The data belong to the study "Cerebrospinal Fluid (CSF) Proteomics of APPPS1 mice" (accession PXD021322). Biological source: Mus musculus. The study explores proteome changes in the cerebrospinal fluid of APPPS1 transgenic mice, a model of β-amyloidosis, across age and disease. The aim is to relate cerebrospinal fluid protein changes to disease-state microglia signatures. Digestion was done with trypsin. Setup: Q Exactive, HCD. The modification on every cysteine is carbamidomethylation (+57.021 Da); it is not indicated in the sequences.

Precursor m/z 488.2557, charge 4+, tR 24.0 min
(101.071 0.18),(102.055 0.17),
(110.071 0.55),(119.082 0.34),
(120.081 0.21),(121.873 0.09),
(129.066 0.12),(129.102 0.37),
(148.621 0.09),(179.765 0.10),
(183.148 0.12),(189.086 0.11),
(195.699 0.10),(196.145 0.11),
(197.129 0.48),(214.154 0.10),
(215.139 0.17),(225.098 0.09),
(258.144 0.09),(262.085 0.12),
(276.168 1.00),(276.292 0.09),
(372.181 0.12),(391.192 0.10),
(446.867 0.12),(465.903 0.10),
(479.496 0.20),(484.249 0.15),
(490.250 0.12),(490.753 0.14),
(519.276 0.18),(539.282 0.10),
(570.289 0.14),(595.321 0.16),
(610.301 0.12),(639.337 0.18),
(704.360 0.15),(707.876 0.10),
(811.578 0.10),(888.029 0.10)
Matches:
1. QITGHHSPLFQGQKDTR	90%
PTMs: none | Calculated monoisotopic mass: 1948.9868 Da | Error: +3.6 ppm | Intensity explained: 54% | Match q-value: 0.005 | Protein match: Chitinase-3-like protein 1 (Chi3l1, Q61362) | Protein positions: 223-239 | Organism: Mus musculus | Stretches of unproven order: Q1-I2, T3-S7, P8-L9, F10-Q11, G12-K14, T16-R17
Peak assignments:
ion	m/z
a1	101.071
imm(H)	110.071
imm(F)	120.081
int. IT-18	197.129
a2	214.154
int. IT	215.139
int. HS	225.098
y2	276.168
b7-18^2+	372.181
y3	391.192
y8^2+	490.250
y8^2+ isotope	490.753
b5-18	519.276
y15^3+	570.289
y10^2+	595.321
y6	704.360